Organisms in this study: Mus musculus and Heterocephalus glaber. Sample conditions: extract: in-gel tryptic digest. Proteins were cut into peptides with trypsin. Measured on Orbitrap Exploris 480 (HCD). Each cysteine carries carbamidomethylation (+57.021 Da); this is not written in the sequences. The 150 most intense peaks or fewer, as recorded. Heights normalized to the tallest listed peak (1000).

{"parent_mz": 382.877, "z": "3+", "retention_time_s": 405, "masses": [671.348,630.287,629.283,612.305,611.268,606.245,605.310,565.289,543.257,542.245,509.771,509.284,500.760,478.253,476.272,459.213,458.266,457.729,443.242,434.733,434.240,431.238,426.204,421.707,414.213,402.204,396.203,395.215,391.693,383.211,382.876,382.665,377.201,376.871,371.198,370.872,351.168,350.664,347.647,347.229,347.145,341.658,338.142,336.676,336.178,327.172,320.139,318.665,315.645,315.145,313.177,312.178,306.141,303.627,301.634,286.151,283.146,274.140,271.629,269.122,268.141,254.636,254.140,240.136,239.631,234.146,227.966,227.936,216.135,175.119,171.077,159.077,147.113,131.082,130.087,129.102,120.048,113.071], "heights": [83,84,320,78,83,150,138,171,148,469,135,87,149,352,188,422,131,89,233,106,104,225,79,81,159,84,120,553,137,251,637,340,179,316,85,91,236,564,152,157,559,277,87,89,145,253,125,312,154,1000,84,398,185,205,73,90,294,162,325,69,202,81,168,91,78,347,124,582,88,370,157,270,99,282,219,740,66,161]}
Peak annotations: 129.102 (y1-H2O); 130.087 (y1-NH3); 147.113 (y1); 216.135 (y2-H2O); 234.146 (y2); 268.141 (b2-H2O); 269.122 (b2-NH3); 286.151 (b2); 327.172 (b5-H2O++); 336.178 (b5++); 347.229 (y3); 376.871 (p-H2O+++); 377.201 (p-NH3+++); 382.876 (p+++); 383.211 (p+++ isotope); 391.693 (b6-H2O++); 396.203 (b3-H2O); 414.213 (b3); 431.238 (y7++); 458.266 (y4-H2O); 476.272 (y4); 500.760 (b8++); 509.284 (y8++); 605.310 (y5); 671.348 (b5)
Best match: ERQKEELSK
Estimated confidence: 99%
Molecular formula: C47H83N15O18 | Monoisotopic mass: 1145.6041 Da | Explained intensity: 30% | Observed mass: 1145.609 Da